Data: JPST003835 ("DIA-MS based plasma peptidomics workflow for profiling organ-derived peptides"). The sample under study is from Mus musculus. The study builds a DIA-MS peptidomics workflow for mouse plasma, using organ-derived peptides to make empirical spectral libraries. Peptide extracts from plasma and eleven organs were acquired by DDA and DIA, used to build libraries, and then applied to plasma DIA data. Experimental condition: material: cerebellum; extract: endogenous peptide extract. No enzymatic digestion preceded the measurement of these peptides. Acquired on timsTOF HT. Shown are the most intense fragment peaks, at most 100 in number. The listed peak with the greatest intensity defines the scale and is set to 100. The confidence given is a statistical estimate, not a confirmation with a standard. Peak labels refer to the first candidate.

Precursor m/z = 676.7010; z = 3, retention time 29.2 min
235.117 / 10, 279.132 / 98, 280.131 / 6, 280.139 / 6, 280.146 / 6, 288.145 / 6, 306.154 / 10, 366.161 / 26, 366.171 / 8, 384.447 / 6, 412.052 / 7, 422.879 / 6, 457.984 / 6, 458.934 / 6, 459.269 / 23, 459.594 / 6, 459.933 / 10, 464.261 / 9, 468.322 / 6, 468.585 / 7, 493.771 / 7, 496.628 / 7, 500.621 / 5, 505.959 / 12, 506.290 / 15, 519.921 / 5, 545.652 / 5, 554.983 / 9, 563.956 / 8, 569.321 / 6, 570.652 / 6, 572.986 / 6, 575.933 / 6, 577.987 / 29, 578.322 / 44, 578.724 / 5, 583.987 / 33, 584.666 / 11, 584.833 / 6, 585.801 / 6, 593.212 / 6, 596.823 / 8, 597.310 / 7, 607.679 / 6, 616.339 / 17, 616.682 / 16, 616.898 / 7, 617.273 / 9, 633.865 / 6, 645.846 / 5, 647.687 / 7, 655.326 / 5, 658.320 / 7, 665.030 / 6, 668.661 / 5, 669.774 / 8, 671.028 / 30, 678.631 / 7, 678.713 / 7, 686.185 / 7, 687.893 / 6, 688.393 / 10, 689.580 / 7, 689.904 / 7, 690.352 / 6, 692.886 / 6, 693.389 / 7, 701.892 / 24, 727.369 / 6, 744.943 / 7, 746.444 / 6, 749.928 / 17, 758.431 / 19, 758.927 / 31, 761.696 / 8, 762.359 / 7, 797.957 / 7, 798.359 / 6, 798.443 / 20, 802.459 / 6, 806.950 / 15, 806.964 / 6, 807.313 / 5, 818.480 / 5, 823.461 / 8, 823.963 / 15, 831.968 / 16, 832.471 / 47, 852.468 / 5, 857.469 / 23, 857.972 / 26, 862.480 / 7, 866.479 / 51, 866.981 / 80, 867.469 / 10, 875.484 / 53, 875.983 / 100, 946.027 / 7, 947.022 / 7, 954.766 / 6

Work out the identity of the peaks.
mz,ion
279.132,y2
366.161,y3
946.027,y18(2+)
235.117,b2
306.154,b3
464.261,b9(2+)
596.823,b12(2+)
701.892,b14(2+)
758.431,b15(2+)
831.968,b16(2+)
875.484,b17(2+)
288.145,b3-H2O
692.886,b14-H2O(2+)
693.389,b14-NH3(2+)
749.928,b15-NH3(2+)
823.461,b16-NH3(2+)
866.479,b17-H2O(2+)
866.981,b17-NH3(2+)
671.028,precursor-NH3(3+)
758.927,b15(2+) iso1
823.963,b16-NH3(2+) iso1
875.983,b17(2+) iso1

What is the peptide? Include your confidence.
#1 HPAPGPIRTAHGPILFSPY 0.99

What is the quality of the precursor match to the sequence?
Error +3.5 ppm vs. calculated m/z 676.6986.

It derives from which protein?
Zinc finger protein 385A (Znf385a, Q8VD12), residues 368 to 386; number of other genes with the same peptide: 1.